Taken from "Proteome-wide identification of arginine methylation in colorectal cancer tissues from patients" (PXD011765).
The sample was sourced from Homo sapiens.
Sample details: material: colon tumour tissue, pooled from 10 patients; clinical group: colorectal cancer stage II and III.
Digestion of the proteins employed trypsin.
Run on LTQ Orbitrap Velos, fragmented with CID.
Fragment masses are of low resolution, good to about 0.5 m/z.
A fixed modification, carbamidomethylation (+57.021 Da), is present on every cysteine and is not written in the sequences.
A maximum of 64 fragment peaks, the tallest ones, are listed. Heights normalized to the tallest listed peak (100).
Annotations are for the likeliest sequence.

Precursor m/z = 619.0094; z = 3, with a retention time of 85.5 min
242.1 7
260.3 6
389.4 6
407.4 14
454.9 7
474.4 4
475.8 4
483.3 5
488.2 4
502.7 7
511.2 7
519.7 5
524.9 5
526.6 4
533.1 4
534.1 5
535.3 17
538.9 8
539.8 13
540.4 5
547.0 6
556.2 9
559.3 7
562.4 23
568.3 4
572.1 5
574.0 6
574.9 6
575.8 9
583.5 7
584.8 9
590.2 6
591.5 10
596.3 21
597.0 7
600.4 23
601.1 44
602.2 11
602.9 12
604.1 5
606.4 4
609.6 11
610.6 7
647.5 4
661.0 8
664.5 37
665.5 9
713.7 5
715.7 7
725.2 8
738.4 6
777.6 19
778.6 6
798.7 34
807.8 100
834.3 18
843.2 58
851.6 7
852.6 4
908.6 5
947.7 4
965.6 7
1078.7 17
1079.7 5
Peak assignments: 260.3 -> y2 +AR[+14.0157], 407.4 -> y3 +F, 535.3 -> y4 +Q, 664.5 -> y5 +E, 777.6 -> y6 +L, 559.3 -> y10^2+, 715.7 -> y14^2+, 807.8 -> y16^2+ +PS, 843.2 -> y17^2+ +A, 738.4 -> b9, 851.6 -> b10 +I, 908.6 -> b11 +G, 454.9 -> b11^2+, 965.6 -> b12 +G, 483.3 -> b12^2+, 1078.7 -> b13 +L, 539.8 -> b13^2+, 596.3 -> b14^2+ +L, 661.0 -> b15^2+ +E, 725.2 -> b16^2+ +Q, 798.7 -> b17^2+ +F, 834.3 -> b18^2+ or y17-18^2+, 665.5 -> y5 13C, 778.6 -> y6 13C, 852.6 -> b10 13C, 1079.7 -> b13 13C
Rank 1: AVAPSPSGAIGGLLEQFAR[+14.0157]
Estimated confidence: confident, 99%
Modified residues: methylation on R19
Chemical formula: C83H135N23O25
Species: Homo sapiens
Neutral mass: 1854.006 Da